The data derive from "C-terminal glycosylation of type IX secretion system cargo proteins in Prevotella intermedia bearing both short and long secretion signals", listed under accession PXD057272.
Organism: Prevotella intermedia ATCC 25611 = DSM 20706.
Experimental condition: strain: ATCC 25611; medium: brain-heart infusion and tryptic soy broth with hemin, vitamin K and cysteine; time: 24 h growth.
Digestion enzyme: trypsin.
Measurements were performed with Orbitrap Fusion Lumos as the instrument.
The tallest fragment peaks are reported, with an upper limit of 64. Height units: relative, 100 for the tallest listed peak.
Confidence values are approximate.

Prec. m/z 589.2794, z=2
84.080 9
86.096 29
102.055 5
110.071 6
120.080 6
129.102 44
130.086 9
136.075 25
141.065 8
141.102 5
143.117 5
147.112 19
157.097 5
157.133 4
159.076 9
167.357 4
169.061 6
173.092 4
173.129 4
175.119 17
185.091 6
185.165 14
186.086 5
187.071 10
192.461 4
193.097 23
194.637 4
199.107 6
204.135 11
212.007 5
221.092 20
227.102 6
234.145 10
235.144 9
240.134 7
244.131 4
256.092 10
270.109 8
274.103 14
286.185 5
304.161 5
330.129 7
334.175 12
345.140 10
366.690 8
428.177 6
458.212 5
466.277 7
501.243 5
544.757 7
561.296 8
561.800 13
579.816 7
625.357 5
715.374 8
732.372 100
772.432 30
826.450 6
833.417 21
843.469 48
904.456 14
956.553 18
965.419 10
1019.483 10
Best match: ASDATPTMVER - 0.99
Elemental formula: C47H80N14O19S; Precursor mass error: -0.2 ppm; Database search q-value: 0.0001
Identified fragments:
- 102.055: E immonium
- 141.065: b2-H2O
- 159.076: b2
- 175.119: y1
- 256.092: b3-H2O
- 274.103: b3
- 304.161: y2
- 345.140: b4
- 366.690: y6++
- 428.177: b5-H2O
- 501.243: y9-H2O++
- 544.757: y10-H2O++
- 732.372: y6
- 833.417: y7
- 904.456: y8
- 1019.483: y9
Likely also present: GYIATVRPDGK, 2+, precursor 588.82. Ions: y1 147.112, y2 204.135, b2 221.092, b3 334.175, y7 772.432, y8 843.469, y9 956.553